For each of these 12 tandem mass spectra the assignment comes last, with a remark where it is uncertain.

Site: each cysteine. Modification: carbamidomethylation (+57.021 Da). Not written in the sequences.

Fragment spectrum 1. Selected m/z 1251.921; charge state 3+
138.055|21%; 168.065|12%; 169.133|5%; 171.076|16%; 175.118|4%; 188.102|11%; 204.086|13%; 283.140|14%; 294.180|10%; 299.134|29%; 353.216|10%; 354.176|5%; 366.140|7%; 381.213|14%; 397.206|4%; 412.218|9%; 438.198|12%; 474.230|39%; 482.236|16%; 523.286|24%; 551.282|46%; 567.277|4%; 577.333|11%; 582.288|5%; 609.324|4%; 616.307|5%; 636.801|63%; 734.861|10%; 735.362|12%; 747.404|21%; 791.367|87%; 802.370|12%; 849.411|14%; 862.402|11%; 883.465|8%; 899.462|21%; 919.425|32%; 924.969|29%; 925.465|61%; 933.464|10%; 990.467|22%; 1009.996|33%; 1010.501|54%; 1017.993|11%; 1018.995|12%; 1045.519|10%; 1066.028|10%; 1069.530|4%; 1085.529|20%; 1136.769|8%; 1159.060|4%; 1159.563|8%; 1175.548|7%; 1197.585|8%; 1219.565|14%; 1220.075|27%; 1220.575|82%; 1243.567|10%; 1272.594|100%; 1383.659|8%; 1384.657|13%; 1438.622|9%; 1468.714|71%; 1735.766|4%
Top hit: unknown

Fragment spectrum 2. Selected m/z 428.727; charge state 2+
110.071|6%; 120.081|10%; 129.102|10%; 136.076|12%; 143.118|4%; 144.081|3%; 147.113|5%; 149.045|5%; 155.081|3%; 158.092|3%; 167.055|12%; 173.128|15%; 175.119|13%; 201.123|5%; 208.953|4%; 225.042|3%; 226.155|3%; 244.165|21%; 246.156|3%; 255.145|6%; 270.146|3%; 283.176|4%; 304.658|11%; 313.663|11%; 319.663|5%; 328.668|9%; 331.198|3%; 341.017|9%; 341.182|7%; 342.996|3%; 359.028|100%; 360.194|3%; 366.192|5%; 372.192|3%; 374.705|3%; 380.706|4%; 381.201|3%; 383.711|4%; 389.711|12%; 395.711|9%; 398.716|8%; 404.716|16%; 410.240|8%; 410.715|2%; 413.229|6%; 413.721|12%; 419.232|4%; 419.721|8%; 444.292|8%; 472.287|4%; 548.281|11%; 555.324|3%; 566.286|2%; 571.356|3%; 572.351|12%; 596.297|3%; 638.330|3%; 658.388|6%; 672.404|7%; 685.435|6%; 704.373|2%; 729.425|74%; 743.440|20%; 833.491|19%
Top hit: no confident match

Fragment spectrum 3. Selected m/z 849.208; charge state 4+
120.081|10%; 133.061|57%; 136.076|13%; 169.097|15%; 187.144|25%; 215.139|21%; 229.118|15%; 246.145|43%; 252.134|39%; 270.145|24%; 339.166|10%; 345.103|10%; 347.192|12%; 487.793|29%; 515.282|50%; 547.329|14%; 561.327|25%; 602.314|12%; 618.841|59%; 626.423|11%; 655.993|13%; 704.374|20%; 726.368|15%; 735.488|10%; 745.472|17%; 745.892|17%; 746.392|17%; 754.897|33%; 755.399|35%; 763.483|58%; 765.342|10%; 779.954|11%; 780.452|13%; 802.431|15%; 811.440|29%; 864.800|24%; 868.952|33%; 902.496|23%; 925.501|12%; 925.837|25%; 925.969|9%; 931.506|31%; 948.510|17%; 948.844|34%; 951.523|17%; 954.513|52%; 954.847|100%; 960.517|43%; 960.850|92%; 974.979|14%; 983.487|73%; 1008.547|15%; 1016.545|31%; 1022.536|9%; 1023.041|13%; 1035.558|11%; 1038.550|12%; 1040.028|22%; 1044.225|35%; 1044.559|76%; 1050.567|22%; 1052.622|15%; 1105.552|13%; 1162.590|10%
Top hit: no reliable match

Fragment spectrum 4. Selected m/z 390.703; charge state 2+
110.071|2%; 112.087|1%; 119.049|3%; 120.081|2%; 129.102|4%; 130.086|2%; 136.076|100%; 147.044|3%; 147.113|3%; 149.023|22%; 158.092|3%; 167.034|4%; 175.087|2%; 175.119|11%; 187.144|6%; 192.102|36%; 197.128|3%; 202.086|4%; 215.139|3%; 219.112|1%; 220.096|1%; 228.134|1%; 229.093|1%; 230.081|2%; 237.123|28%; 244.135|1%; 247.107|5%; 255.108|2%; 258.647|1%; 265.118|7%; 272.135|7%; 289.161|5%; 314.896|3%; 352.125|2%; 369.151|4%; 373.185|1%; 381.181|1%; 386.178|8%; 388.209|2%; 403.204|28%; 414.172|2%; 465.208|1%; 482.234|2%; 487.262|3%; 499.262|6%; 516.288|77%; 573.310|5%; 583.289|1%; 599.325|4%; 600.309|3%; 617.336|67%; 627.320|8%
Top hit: unidentified

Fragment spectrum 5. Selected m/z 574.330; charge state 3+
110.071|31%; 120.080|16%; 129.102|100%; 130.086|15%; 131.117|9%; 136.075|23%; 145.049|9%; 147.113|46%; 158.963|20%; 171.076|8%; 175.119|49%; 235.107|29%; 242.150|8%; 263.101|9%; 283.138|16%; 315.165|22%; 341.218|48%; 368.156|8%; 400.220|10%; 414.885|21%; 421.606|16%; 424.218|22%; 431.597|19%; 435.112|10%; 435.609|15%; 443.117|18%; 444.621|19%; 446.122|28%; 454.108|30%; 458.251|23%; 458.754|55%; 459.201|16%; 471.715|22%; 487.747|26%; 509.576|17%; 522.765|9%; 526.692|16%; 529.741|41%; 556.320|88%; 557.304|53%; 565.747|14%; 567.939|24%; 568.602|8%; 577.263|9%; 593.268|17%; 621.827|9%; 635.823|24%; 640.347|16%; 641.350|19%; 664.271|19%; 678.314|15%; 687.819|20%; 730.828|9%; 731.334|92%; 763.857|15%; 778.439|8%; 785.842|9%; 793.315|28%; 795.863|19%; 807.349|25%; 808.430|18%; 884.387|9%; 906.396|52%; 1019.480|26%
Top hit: no confident match

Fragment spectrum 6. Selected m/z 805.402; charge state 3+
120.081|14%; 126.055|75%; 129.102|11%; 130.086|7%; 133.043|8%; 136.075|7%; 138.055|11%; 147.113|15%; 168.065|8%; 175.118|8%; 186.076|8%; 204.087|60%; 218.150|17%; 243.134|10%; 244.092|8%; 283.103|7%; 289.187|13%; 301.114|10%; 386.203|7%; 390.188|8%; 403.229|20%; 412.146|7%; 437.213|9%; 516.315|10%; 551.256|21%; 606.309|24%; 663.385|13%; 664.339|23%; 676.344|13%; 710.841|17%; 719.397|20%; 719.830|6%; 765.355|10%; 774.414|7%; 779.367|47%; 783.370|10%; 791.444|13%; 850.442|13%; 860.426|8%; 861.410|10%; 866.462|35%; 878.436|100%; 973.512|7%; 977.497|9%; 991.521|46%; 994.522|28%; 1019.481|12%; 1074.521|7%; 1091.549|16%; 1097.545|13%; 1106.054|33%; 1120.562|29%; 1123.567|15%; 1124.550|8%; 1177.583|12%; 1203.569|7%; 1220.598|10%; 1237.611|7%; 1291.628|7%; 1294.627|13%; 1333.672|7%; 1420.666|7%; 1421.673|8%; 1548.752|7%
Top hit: no peptide assigned

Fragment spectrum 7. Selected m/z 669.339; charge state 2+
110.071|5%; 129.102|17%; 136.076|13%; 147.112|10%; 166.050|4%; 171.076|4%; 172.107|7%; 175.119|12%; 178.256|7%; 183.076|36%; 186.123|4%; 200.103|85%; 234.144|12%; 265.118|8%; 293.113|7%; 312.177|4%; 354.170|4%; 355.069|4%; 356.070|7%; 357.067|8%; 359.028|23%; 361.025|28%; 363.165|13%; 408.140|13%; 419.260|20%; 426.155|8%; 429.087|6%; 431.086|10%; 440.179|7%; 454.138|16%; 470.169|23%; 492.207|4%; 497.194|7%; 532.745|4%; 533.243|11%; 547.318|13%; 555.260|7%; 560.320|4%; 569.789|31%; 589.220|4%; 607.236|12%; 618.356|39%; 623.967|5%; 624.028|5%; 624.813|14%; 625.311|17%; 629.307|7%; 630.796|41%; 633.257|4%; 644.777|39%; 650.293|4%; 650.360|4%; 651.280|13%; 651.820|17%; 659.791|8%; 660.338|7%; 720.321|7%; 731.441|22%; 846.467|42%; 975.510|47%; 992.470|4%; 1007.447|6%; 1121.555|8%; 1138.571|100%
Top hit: none found

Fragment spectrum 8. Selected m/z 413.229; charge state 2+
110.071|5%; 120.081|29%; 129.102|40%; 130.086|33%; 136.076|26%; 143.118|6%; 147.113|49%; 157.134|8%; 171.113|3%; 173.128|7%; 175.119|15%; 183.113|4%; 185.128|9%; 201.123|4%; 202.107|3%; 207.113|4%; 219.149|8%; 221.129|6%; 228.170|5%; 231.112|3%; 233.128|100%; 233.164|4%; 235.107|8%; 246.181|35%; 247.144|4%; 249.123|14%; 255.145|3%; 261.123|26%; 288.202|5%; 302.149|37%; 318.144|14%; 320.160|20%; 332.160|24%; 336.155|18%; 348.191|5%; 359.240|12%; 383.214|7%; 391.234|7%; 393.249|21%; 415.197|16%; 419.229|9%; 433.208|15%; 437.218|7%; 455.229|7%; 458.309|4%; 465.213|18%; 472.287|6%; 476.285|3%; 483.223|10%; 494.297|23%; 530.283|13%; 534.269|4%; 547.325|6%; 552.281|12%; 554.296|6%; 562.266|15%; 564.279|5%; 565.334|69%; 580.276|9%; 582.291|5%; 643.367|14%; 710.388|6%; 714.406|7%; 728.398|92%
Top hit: FTYAPVK
Probability: 25%
Next best: anything else 75%
Interpreted peaks:
120.08 → immonium F
129.10 → y1-H2O
130.09 → y1-NH3
136.08 → immonium Y
147.11 → y1
221.13 → a2
228.17 → y2-H2O
231.11 → b2-H2O
246.18 → y2
249.12 → b2
318.14 → int(TYA-H2O)
332.16 → int(YAP)
336.16 → int(TYA)
433.21 → int(TYAP)
455.23 → a4
465.21 → b4-H2O
483.22 → b4
552.28 → a5
562.27 → b5-H2O
580.28 → b5

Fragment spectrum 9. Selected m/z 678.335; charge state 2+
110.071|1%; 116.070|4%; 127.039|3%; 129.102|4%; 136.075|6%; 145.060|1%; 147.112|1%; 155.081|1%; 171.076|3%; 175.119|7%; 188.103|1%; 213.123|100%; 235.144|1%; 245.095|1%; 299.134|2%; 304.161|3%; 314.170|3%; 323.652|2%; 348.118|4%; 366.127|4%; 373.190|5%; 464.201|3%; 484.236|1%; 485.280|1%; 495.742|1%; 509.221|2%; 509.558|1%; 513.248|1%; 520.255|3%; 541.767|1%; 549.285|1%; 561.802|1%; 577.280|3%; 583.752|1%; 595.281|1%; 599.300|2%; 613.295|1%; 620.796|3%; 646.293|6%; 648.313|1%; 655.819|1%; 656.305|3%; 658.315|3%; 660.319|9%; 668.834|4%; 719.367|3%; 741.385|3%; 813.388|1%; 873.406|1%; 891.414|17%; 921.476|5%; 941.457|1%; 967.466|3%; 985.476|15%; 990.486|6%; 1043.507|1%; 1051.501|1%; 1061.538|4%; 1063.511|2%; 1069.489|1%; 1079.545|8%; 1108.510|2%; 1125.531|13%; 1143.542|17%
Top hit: GTPM(+15.99)KPNTQATPP
Probability: 35%
Next best: anything else 65%
Interpreted peaks:
116.07 → y1
213.12 → y2
245.10 → int(PM(+15.99))
314.17 → y3
373.19 → int(PM(+15.99)K)
513.25 → b5-H2O
541.77 → y10-H2O++
599.30 → y11++
613.30 → int(PNTQAT)
620.80 → b12++
1079.55 → b11-CH4SO
1125.53 → b11-H2O
1143.54 → b11

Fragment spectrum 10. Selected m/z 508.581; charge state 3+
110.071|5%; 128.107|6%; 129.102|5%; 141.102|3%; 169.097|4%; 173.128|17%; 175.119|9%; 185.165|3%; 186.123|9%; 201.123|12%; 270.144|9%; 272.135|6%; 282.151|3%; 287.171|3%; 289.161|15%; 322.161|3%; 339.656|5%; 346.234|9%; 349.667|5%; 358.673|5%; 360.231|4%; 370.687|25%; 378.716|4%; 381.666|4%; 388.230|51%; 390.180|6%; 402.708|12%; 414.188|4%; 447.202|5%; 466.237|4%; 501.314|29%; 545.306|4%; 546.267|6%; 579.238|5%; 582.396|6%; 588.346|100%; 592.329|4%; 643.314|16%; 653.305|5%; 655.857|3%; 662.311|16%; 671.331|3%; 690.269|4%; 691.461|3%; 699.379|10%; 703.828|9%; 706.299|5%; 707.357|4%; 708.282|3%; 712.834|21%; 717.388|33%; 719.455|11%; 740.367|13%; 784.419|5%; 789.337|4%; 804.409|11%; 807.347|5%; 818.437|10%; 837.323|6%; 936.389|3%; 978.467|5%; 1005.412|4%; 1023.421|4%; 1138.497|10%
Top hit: no reliable match

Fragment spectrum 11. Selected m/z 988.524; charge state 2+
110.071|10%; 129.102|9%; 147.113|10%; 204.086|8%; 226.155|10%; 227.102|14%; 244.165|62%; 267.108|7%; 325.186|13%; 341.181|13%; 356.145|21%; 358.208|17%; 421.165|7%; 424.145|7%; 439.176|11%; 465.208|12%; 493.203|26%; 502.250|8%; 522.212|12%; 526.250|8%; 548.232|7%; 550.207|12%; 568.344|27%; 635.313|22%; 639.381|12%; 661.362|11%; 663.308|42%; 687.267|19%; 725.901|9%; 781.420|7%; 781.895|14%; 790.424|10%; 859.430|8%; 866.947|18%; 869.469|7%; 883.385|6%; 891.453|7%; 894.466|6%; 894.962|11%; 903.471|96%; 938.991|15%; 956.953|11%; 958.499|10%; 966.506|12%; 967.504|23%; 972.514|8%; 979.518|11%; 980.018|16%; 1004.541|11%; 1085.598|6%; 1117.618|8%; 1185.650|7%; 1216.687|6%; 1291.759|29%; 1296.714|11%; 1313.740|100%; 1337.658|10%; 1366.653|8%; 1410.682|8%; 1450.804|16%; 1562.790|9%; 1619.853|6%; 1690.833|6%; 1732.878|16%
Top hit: none found

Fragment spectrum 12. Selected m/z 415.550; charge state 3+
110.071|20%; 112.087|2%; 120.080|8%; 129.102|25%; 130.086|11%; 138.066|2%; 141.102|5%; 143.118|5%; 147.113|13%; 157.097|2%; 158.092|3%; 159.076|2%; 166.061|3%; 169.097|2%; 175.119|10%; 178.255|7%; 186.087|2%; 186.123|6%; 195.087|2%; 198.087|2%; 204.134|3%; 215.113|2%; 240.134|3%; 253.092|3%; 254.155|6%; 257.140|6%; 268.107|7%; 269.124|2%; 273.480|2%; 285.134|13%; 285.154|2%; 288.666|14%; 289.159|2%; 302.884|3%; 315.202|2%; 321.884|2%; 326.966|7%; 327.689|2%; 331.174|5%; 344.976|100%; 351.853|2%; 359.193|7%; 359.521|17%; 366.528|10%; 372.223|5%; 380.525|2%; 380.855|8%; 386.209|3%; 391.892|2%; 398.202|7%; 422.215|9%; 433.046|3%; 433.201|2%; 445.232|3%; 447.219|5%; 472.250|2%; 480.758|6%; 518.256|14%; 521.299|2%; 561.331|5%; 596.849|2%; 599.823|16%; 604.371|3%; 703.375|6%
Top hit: unassigned

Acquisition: The sample is from Homo sapiens. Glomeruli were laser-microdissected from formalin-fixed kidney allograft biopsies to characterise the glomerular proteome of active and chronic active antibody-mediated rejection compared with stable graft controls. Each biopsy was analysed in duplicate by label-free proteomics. Digestion protease: trypsin. Note that the instrument was Orbitrap Fusion Lumos.